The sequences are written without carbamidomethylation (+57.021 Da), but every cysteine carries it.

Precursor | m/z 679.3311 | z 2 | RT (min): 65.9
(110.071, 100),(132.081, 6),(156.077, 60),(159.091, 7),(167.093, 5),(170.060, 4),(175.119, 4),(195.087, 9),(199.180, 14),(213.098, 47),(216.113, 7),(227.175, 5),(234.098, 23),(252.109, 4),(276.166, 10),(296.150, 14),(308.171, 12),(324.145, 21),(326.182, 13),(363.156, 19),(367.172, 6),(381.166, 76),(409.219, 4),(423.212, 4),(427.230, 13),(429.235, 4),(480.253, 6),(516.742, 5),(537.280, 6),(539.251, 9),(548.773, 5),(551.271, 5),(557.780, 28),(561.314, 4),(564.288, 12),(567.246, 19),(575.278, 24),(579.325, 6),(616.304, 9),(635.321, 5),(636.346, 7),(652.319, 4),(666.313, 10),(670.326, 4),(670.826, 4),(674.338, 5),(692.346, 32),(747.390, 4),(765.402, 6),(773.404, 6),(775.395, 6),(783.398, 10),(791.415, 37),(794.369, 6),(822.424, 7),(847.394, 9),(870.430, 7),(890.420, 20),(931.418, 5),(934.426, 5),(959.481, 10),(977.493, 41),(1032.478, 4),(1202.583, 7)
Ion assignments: 156.077: y1 +H | 213.098: y2 +G | 326.182: y3 +L | 427.230: y4 +T | 564.288: y5 +H | 635.321: y6 +A | 692.346: y7 +G | 791.415: y8 +V | 977.493: y9 +W | 557.780: y10^2 +H | 381.166: b3 +GWH | 567.246: b4 +W | 666.313: b5 +V | 794.369: b7 +GA | 1032.478: b9 +HT | 516.742: b9^2 | 1202.583: b11 +LG | 195.087: y2-18 | 308.171: y3-18 | 409.219: y4-18 | 674.338: y7-18 | 773.404: y8-18 | 959.481: y9-18 | 548.773: y10-18^2 | 363.156: b3-18 | 216.113: a2 | 539.251: a4 | 670.326: prec-18^2 | 296.150: int(WH-28) | 324.145: int(WH) | 367.172: int(GAHT) | 423.212: int(HWV) | 110.071: immonium H | 159.091: immonium W | 670.826: prec-18^2 M+1
ID: GWHWVGAHTLGH, probability 99%
Modified residues: none
Chemical formula: C64H84N20O14
Calculated monoisotopic mass: 1356.6476 Da
Precursor error: +0.0 ppm
Protein's organism: Homo sapiens
Neutral mass: 1356.648 Da
Stretches of unproven order: G1-W2

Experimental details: The sample derives from Homo sapiens. The sample: extract: depleted plasma, basic reversed-phase peptide fraction; fraction: 7. Method used for fragmentation: HCD.